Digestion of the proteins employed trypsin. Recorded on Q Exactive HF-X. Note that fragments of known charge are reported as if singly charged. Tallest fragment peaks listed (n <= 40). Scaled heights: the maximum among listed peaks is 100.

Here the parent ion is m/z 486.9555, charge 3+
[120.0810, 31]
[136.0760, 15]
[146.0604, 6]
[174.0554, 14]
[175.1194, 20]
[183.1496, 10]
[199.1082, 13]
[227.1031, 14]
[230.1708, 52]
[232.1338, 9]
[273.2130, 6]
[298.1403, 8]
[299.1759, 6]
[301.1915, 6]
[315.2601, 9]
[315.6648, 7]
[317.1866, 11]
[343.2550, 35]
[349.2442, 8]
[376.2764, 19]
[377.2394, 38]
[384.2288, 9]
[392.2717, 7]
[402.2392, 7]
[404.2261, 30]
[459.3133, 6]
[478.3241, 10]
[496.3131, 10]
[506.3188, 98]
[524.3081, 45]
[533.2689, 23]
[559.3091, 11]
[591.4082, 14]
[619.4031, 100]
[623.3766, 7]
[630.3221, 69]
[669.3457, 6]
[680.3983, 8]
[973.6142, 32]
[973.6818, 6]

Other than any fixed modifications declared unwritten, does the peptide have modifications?
Yes. What should be reported: a TMT 6/10/11-plex tag on the N-terminus.

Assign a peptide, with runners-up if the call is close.
[+229.1629]-LYIPLPEASAR (near certain)

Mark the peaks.
  136.0760 Imm-Y
  175.1194 y1
  199.1082 int(PE-CO)
  227.1031 int(PE)
  230.1708 intact tag
  298.1403 int(PEA)
  315.2601 a1
  315.6648 y6++
  343.2550 b1
  404.2261 y4
  478.3241 a2
  506.3188 b2
  533.2689 y5
  591.4082 a3
  619.4031 b3
  630.3221 y6

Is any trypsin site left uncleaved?
Missed sites: 0.

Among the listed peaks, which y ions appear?
y1, y4, y5 and y6.

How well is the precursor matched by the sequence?
The calculated value is m/z 486.9554, and the resulting error is +0.1 ppm.